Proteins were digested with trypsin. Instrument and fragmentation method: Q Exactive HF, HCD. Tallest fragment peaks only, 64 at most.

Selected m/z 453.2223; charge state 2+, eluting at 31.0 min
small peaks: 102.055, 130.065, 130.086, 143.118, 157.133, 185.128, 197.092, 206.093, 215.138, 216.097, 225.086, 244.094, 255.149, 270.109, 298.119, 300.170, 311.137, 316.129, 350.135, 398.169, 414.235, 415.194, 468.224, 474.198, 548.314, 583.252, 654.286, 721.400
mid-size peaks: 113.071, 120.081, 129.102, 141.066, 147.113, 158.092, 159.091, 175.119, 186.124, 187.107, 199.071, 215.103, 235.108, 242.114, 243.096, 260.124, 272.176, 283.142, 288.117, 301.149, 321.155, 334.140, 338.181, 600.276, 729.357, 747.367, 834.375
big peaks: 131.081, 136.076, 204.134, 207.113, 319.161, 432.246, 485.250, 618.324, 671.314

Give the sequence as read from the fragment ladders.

The neutral mass is 904.430 Da for the 2+ precursor at m/z 453.2223.

y ladder from the C-terminus, baseline water + proton = 19.018:
y1 147.113: +128.095 = K
y2 204.134: +57.021 = G
y3 319.161: +115.027 = D
y4 432.246: +113.085 = L/I
y5 618.324: +186.078 = W
y6 747.367: +129.043 = E
How far from the last y ion to MH+? 158.07 = T with the terminal +57.02

b series, reading in from the N-terminus, initial value a proton (1.007):
b2 288.117: +287.110 = possibly T + W (order not shown)
b3 474.198: +186.081 = W

The spectrum is assigned to (cam)-TEWLDGK, calculated mass 904.429 Da. These steps cannot tell L from I.

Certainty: very likely
Ions assigned: 102.055 -> immonium E | 129.102 -> y1-H2O | 130.086 -> y1-NH3 | 131.081 -> a1 | 147.113 -> y1 | 159.091 -> immonium W | 186.124 -> y2-H2O | 187.107 -> y2-NH3 | 204.134 -> y2 | 260.124 -> a2 | 270.109 -> b2-H2O | 288.117 -> b2 | 301.149 -> y3-H2O | 319.161 -> y3 | 414.235 -> y4-H2O | 415.194 -> int. WLD | 432.246 -> y4 | 474.198 -> b3 | 618.324 -> y5 | 729.357 -> y6-H2O | 747.367 -> y6